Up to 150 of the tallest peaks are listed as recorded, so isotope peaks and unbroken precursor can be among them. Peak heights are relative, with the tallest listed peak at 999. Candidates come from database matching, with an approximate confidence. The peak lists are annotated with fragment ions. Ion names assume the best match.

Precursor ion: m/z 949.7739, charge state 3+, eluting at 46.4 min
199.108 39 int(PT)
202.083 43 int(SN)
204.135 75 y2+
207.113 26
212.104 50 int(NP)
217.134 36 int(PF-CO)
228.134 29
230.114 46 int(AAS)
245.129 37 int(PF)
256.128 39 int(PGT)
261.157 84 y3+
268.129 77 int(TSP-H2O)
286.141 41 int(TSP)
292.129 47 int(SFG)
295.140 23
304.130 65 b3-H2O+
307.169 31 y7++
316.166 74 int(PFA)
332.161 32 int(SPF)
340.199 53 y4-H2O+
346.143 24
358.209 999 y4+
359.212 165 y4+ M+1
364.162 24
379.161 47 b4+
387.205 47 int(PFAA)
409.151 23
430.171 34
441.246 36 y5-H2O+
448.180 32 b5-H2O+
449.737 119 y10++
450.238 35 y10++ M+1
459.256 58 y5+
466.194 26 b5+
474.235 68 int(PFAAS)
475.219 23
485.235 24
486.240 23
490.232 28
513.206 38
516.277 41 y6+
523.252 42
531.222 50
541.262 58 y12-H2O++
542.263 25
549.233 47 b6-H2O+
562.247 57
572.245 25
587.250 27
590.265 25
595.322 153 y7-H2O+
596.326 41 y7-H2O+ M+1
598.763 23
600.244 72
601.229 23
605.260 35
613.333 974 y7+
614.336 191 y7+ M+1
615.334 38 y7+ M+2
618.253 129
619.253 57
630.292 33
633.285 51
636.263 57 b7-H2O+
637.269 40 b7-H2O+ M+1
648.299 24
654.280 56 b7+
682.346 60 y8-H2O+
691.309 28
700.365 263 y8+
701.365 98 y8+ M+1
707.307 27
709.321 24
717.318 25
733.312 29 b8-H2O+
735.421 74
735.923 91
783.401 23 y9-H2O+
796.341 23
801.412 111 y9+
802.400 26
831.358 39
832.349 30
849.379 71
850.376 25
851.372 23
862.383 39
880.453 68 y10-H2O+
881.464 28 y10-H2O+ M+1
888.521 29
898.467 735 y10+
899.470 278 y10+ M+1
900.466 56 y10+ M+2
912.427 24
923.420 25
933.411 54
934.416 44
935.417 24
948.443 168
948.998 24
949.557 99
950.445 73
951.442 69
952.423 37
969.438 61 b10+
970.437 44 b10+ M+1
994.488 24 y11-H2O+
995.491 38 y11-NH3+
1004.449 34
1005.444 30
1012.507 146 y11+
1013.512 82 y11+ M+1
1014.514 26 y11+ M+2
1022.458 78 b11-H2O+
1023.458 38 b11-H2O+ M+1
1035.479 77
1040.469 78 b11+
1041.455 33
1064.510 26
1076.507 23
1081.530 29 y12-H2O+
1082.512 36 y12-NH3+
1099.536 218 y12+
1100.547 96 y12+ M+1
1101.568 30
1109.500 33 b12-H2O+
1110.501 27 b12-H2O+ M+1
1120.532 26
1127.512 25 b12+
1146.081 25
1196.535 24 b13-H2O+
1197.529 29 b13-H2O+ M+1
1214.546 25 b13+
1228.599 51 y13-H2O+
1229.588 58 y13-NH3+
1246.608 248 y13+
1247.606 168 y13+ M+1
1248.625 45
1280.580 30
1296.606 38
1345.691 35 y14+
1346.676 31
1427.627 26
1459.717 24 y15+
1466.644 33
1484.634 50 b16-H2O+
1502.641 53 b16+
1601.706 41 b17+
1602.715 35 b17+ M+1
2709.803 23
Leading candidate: SSFGSTSPFAASSSSNVFSNPTSPGTPGGK
ID confidence: 99%
PTMs: none; Theoretical neutral mass: 2846.2995 Da; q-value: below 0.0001; Observed mass: 2846.300 Da

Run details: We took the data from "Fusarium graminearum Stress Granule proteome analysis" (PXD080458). The sample originates from Fusarium graminearum. Sample details: extract: stress granule-enriched fraction. Enzyme used for proteolysis: trypsin. Spectra were acquired on Q Exactive.